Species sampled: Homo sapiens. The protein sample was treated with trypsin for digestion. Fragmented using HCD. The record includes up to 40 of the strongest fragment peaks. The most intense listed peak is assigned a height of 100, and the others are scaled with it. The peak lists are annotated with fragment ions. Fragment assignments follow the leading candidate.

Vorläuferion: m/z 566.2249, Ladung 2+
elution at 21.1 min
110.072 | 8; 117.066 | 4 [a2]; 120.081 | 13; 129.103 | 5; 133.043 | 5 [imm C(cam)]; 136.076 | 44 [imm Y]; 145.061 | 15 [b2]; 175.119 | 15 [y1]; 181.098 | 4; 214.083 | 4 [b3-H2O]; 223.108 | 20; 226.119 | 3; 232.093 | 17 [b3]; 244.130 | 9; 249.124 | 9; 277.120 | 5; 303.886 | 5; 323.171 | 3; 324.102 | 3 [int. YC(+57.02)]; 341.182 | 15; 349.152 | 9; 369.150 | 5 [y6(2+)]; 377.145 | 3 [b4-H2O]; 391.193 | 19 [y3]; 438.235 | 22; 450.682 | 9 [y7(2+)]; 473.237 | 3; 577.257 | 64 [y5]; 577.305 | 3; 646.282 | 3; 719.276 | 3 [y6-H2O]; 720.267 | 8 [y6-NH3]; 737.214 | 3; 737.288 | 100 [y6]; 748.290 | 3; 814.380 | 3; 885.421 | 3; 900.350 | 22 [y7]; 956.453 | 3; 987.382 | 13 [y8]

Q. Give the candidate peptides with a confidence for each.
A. SGSYC(+57.02)GQ(+0.98)SER (99%)

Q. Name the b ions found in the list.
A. b2 and b3.